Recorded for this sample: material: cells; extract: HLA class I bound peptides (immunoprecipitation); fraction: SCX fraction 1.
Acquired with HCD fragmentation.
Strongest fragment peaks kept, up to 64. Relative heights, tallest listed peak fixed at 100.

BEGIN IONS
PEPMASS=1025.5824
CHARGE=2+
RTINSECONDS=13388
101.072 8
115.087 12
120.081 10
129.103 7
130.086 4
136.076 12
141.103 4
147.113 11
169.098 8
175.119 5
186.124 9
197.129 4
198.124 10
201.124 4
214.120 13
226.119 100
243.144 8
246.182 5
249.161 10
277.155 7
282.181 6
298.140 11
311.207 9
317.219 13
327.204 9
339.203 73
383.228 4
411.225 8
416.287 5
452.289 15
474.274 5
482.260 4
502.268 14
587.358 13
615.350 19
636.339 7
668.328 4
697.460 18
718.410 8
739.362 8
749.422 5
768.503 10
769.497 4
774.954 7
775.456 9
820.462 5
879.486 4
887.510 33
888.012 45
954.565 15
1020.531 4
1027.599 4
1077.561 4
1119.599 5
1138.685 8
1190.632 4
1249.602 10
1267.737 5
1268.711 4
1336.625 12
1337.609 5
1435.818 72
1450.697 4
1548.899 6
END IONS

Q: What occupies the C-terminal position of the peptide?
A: Residue: lysine (K).

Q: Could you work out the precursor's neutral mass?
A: 2049.150 Da, which is the difference m/z − 1.00728 multiplied by 2.

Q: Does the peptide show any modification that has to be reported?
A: No modification to report.

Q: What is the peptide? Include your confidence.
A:
1. LYPQLPAEIAGEAPALVAVK | 0.99

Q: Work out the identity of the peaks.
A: 147.113: y1+, 246.182: y2+, 317.219: y3+, 416.287: y4+, 697.460: y7+, 768.503: y8+, 954.565: y10+, 1138.685: y12+, 1267.737: y13+, 1435.818: y15+, 718.410: y15++, 1548.899: y16+, 774.954: y16++, 887.510: y18++, 277.155: b2+, 502.268: b4+, 615.350: b5+, 129.103: y1-H2O+, 130.086: y1-NH3+, 249.161: a2+, 474.274: a4+, 587.358: a5+, 282.181: int. LPA, 298.140: int. PAE, 339.203: int. PQL, 411.225: int. LPAE, 452.289: int. PALVA, 482.260: int. PAEIA, 636.339: int. PQLPAE, 101.072: imm Q, 136.076: imm Y, 775.456: y16++ iso1, 888.012: y18++ iso1